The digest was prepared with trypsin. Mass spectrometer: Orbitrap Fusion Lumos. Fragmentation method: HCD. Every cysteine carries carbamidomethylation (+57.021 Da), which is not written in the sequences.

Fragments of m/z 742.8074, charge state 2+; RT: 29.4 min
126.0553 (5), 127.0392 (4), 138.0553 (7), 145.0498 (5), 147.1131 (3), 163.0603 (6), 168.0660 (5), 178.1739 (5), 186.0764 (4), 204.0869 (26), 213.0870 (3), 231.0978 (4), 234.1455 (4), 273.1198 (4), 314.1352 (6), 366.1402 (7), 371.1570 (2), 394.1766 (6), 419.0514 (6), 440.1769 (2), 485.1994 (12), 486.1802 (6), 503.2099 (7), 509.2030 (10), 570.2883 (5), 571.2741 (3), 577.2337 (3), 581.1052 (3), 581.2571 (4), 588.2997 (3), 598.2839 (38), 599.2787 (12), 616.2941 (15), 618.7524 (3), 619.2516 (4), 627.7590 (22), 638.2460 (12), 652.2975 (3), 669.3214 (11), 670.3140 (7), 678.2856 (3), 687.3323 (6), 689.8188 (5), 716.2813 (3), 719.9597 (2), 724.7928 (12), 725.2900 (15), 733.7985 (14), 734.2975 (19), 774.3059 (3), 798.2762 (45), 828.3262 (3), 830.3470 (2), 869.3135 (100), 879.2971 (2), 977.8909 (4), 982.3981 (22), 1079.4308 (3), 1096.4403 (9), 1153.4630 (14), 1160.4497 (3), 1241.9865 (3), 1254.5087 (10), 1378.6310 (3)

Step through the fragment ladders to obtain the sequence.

The 2+ precursor at m/z 742.8074 corresponds to a neutral mass of 1483.600 Da.

In the y series, reading runs from the C-terminus and begins at water plus a proton (19.018):
y1 147.1131: +128.0953 = K
y2 234.1455: +87.0324 = S
y3 394.1766: +160.0311 = C(+57.02)
y4 509.2030: +115.0264 = D
y5 638.2460: +129.0430 = E
y6 798.2762: +160.0302 = C(+57.02)
y7 869.3135: +71.0373 = A
y8 982.3981: +113.0846 = L/I
y9 1096.4403: +114.0422 = N
y10 1153.4630: +57.0227 = G
y11 1254.5087: +101.0457 = T
Step from the final y ion to the whole peptide (MH+): 230.10 = possibly E + T, or M + V (order not shown)

From a start of one proton (1.007), the b ions read from the N-terminal end:
b2 231.0978: +230.0905 = possibly E + T, or M + V (order not shown)
b ion 503.2099: +272.1121 = an unread stretch
b ion 616.2941: +113.0842 = L/I
b ion 687.3323: +71.0382 = A

Result: <230.0905>TGNLACEDCSK, incomplete where a mass is shown. L stands for leucine or isoleucine, which have the same mass.

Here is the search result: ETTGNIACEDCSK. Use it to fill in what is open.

The gap of 230.0905 is ET, calculated 230.090.
The peptide's calculated mass is 1483.592 Da.

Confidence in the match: confident
Matched peaks:
mz,ion
147.11,y1
213.09,b2-H2O
231.10,b2
234.15,y2
273.12,TGN internal
314.14,b3-H2O
371.16,b4-H2O
394.18,y3
485.20,b5-H2O
486.18,b5-NH3
503.21,b5
509.20,y4
577.23,y10(2+)
588.30,a6
598.28,b6-H2O
616.29,b6
618.75,y11-H2O(2+)
619.25,y11-NH3(2+)
627.76,y11(2+)
638.25,y5
669.32,b7-H2O
678.29,y12(2+)
687.33,b7
733.80,parent-H2O(2+)
734.30,parent-NH3(2+)
798.28,y6
869.31,y7
982.40,y8
1096.44,y9
1153.46,y10
1254.51,y11